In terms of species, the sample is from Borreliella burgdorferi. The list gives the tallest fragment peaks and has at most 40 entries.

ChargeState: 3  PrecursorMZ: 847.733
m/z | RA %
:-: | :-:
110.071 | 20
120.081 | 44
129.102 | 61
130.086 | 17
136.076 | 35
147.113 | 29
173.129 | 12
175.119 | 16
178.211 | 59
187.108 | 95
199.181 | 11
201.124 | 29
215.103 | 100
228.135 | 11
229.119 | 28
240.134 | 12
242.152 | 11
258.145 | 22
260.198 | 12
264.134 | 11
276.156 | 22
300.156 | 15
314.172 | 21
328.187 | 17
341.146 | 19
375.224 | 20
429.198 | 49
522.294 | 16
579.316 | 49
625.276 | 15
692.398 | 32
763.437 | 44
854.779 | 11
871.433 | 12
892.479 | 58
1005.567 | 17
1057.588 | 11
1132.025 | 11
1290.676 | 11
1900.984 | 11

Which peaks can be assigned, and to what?
mz,ion
147.113,y1 +K
276.156,y2 +E
375.224,y3 +V
522.294,y4 +F
579.316,y5 +G
692.398,y6 +L
763.437,y7 +A
892.479,y8 +E
1005.567,y9 +L
1290.676,y12 +GNN
215.103,b2 +DV
314.172,b3 +V
429.198,b4 +D
129.102,y1-H2O
130.086,y1-NH3
258.145,y2-H2O
187.108,a2
201.124,internal DI-CO
228.135,internal NL
229.119,internal DI
242.152,internal ALG
300.156,internal DIA
328.187,internal VDI
120.081,Imm-F

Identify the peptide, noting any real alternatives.
DVVDIAFDNM(+15.99)DGNNLEALGFVEK - 99%

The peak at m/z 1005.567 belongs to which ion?
The annotation at m/z 1005.567 is y9, which stands for the last 9 residues (LEALGFVEK), charge 1+.

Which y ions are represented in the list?
y1, y2, y3, y4, y5, y6, y7, y8, y9 and y12.

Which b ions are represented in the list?
b2, b3 and b4.